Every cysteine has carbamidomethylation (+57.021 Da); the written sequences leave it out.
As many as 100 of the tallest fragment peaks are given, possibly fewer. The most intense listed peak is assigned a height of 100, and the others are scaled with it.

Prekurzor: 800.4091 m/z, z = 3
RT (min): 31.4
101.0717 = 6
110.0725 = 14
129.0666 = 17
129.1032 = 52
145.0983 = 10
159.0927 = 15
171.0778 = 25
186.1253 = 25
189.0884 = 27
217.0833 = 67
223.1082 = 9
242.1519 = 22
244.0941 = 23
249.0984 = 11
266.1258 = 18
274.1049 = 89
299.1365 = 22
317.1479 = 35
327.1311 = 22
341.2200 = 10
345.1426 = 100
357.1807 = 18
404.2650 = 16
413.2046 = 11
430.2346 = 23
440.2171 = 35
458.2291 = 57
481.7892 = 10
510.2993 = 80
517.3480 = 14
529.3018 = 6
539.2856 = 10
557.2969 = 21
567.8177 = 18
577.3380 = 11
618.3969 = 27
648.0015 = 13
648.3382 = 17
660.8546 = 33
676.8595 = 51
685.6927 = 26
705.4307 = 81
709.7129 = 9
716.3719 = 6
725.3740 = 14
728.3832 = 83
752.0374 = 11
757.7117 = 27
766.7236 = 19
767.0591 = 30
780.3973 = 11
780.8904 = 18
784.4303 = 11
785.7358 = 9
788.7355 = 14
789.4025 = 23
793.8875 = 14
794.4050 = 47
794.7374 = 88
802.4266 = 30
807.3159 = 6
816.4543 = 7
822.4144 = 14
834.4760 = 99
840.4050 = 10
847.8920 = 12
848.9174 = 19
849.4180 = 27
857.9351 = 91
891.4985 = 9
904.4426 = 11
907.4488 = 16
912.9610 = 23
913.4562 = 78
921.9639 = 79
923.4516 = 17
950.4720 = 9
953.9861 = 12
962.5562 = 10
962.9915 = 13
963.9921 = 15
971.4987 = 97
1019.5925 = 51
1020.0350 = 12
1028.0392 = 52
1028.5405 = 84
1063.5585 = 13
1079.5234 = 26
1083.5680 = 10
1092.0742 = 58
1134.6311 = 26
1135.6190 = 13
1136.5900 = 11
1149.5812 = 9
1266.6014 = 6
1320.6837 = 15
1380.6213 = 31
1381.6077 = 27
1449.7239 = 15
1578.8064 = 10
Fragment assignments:
101.07,Imm-Q
110.07,Imm-H
129.07,int(GA)
129.10,y1-H2O
159.09,Imm-W
186.13,int(GK)
189.09,a2
217.08,b2
242.15,int(GAL)
244.09,int(DGA)
266.13,int(QH)
274.10,b3
317.15,a4
327.13,b4-H2O
341.22,int(LVQ)
345.14,b4
357.18,int(DGAL)
404.27,y3
430.23,a5
440.22,b5-H2O
458.23,b5
481.79,y8++
510.30,y9++
517.35,y4
529.30,a6
539.29,b6-H2O
557.30,b6
567.82,y10++
618.40,y5
660.85,y11++
705.43,y6
716.37,y12-H2O++
725.37,y12++
728.38,y19+++
766.72,y20+++
767.06,y20+++ iso1
780.40,y13-H2O++
780.89,y13-NH3++
789.40,y13++
794.41,precursor-H2O+++
794.74,precursor-NH3+++
816.45,y7-H2O
822.41,b8
834.48,y7
847.89,b15++
848.92,y14-H2O++
849.42,y14-NH3++
857.94,y14++
912.96,y15-H2O++
913.46,y15-NH3++
921.96,y15++
950.47,b9
962.56,y8
962.99,y16-NH3++
971.50,y16++
1019.59,y9
1028.04,y17++
1028.54,y17++ iso1
1063.56,y18++
1079.52,b10
1083.57,y19-NH3++
1092.07,y19++
1134.63,y10
1149.58,y20++
1320.68,y11
1380.62,b12
1449.72,y12
Match: TDGALVQHQEWDGKESTITRK, very strong, 99%
Mods: none
Formula: C102H163N31O36
Calculated mass: 2398.1877 Da
Matched intensity: 82%
Bonds covered: 18 of 20
Precursor neutral mass: 2398.205 Da
Stretches of unproven order: T19-K21

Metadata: The sample originates from Homo sapiens. The sample: extract: whole proteome; method: triplex SILAC (light/medium/heavy), basic reversed-phase fractionation, Q Exactive; silac mix: light DMSO, medium lenalidomide 1 uM, heavy lenalidomide 10 uM; fraction: 18. The spectra were recorded with HCD fragmentation.